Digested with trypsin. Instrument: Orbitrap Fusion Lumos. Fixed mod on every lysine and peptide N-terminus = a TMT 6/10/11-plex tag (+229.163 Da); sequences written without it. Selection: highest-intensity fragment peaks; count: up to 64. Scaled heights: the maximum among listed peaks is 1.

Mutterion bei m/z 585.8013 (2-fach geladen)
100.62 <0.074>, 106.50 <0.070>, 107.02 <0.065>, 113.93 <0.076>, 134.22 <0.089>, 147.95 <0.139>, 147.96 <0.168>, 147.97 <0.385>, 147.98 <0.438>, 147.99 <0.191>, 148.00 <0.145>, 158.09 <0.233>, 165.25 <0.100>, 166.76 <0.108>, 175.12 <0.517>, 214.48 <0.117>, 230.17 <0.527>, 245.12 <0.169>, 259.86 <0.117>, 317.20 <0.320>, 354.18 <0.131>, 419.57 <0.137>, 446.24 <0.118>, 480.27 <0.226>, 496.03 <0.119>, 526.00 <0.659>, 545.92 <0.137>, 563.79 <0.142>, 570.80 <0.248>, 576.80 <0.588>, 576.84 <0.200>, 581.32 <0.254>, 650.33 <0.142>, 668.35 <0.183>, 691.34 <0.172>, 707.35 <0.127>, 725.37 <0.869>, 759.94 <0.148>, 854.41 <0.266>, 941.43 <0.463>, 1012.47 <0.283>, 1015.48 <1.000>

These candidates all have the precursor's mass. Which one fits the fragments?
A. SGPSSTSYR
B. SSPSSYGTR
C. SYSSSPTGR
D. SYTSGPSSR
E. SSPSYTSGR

Answer D: SYTSGPSSR. In terms of matched b and y ions, the counts are 3 for A, 3 for B, 5 for C, 9 for D and 3 for E.

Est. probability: 99%
Assigned peaks:
725.37 b5
576.80 prec-H2O++
230.17 whole tag
175.12 y1
317.20 b1
854.41 y8
581.32 b3
158.09 y1-NH3
480.27 b2
668.35 b4
691.34 y7
245.12 y2-NH3
650.33 b4-H2O
707.35 b5-H2O
446.24 y4